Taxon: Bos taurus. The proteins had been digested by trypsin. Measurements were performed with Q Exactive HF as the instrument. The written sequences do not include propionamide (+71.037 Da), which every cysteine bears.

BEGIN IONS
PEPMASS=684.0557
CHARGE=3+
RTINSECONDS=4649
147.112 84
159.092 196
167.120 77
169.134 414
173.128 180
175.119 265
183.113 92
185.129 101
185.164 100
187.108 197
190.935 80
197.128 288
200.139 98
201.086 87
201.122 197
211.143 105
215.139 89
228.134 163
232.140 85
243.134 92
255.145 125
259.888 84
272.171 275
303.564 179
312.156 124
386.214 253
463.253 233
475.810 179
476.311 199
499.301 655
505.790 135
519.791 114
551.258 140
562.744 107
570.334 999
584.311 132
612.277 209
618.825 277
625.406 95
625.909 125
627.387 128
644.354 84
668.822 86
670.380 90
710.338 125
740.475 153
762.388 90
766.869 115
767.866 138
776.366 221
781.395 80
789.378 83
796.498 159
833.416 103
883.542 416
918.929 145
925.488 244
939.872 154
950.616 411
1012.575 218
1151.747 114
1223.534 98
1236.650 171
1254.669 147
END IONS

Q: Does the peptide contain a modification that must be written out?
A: None.

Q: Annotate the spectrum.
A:
y1 +R	175.12
y2 +P	272.17
y3 +N	386.21
y4 +L	499.30
y5 +A	570.33
y7 +IL	796.50
y8 +S	883.54
y9 +E	1012.58
b2 +PV	197.13
b9	925.49
b9^2+	463.25
b10^2+ +I	519.79
b11^2+ +E	584.31
b12 +S	1254.67
y2-NH3	255.15
b12-H2O	1236.65
b12-H2O^2+	618.83
a2	169.13
internal LS-CO	173.13
internal LS-H2O	183.11
internal LA	185.13
internal LN-CO	200.14
internal LS	201.12
internal IE-CO	215.14
internal LN	228.13
internal IE	243.13

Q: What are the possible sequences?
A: PVLSKDVADIESILALNPR 0.99

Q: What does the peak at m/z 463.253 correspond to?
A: The peak at m/z 463.253 is b9^2+: the first 9 residues (PVLSKDVAD), charge 2+.

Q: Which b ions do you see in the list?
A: b2, b9, b10, b11 and b12.

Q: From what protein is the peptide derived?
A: Dihydropyrimidine dehydrogenase [NADP(+)] (DPYD, Q28007), residues 3 to 21.